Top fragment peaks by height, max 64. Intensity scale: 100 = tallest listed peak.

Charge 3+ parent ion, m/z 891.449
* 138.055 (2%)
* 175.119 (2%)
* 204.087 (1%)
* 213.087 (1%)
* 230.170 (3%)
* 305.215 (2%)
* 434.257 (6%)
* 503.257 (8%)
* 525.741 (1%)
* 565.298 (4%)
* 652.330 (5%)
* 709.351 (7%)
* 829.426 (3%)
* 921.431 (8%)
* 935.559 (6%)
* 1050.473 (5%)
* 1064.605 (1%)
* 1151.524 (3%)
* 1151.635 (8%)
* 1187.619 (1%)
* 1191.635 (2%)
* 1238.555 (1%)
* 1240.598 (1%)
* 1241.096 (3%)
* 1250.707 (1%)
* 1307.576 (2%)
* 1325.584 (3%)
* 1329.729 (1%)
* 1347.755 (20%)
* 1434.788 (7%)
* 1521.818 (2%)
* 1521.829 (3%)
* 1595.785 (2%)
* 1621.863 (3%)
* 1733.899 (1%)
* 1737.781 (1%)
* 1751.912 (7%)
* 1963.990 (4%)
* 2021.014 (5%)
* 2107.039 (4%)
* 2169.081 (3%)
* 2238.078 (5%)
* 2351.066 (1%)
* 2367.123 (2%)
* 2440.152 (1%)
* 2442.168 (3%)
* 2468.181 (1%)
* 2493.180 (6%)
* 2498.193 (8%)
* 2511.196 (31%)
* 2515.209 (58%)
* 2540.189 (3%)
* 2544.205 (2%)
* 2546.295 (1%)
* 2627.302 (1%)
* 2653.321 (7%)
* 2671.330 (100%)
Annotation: 175.119 = y1 +R; 503.257 = y5; 935.559 = y6 +K(tmtpro); 1064.605 = y7 +E; 1151.635 = y8 +S; 1250.707 = y9 +V; 1347.755 = y10 +P; 1434.788 = y11 +S; 1521.818 = y12 +S; 1751.912 = y14 +ET; 1963.990 = y16 +PN(deam); 2021.014 = y17 +G; 434.257 = b1 +(tmtpro)-E; 565.298 = b2 +M; 652.330 = b3 +S; 709.351 = b4 +G; 921.431 = b6 +PN(deam); 1050.473 = b7 +E; 1151.524 = b8 +T; 1238.555 = b9 +S; 1325.584 = b10 +S; 1737.781 = b14; 1733.899 = y14-H2O; 1307.576 = b10-H2O; 1240.598 = b19-H2O++; 1241.096 = b19-NH3++; 305.215 = cleaved tag
Leading candidate: (tmtpro)-EMSGPN(deam)ETSSPVSEK(tmtpro)PSGSR, probability 0.98
Modified residues: a TMTpro tag on the N-terminus, deamidation on N6 and a TMTpro tag on K15
Calculated mass: 2671.3256 Da
Bonds covered: 15 of 19
From protein: SRC kinase signaling inhibitor 1 (Srcin1, A0ABK0LBK2)
Protein positions: 1439-1458
Species: Rattus norvegicus
Observed mass: 2671.325 Da
Residues the ladder does not order: P5-N6, P16-S19

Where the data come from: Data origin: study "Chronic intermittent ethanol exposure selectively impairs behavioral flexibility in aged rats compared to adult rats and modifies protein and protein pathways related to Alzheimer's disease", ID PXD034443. The biological source of the sample is Rattus norvegicus. Sample conditions: material: hippocampus; time: young adult (8 weeks old at start); tmt mix: ethanol gavage and water gavage rats; fraction: 14. Enzymatic digestion was performed using trypsin. Measured on Q Exactive HF.